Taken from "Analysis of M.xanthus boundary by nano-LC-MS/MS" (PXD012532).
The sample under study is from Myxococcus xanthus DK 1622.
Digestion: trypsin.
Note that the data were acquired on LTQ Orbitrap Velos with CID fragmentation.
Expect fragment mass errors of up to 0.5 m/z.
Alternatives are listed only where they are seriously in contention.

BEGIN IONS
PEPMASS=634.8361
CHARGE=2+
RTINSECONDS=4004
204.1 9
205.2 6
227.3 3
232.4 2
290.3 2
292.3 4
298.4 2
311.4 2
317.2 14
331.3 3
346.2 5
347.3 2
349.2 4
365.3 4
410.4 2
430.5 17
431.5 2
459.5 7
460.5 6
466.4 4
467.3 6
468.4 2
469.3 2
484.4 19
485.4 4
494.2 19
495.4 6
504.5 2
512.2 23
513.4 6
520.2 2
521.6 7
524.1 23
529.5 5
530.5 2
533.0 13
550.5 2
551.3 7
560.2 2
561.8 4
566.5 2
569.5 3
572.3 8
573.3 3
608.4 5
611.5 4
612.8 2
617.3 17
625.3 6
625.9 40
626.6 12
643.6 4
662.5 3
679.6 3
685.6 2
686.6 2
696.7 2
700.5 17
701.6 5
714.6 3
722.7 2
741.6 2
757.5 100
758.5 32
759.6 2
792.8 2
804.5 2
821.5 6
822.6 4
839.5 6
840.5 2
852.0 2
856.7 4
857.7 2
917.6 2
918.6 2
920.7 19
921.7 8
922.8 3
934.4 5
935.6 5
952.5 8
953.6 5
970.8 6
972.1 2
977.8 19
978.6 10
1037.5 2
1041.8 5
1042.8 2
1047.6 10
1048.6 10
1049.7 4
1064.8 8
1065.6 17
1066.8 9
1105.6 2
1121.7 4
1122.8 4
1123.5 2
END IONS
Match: FGSGYGGNVLLGK
Estimated confidence: near certain, 99%
Modifications: none
Elemental formula: C58H89N15O17
Matched intensity: 70%
Cleavages seen: 11 of 12
Organism: Myxococcus xanthus
Observed mass: 1267.658 Da
Residues the ladder does not order: G12-K13
What each peak is: 204.1 = y(2), 317.2 = y(3), 430.5 = y(4), 529.5 = y(5), 643.6 = y(6), 700.5 = y(7), 757.5 = y(8), 920.7 = y(9), 977.8 = y(10), 1064.8 = y(11), 533.0 = y(11) 2+, 1121.7 = y(12), 292.3 = b(3), 349.2 = b(4), 512.2 = b(5), 569.5 = b(6), 839.5 = b(9), 952.5 = b(10), 1065.6 = b(11), 524.1 = y(11)-H2O 2+, 331.3 = b(4)-H2O, 494.2 = b(5)-H2O, 551.3 = b(6)-H2O, 608.4 = b(7)-H2O, 821.5 = b(9)-H2O, 934.4 = b(10)-H2O, 484.4 = a(5), 1047.6 = b(11)-H2O or y(11)-NH3, 625.9 = precursor-H2O 2+, 431.5 = y(4) iso1, 495.4 = b(5)-H2O iso1, 513.4 = b(5) iso1, 530.5 = y(5) iso1, 701.6 = y(7) iso1, 758.5 = y(8) iso1, 822.6 = b(9)-H2O iso1, 840.5 = b(9) iso1, 921.7 = y(9) iso1, 953.6 = b(10) iso1, 1066.8 = b(11) iso1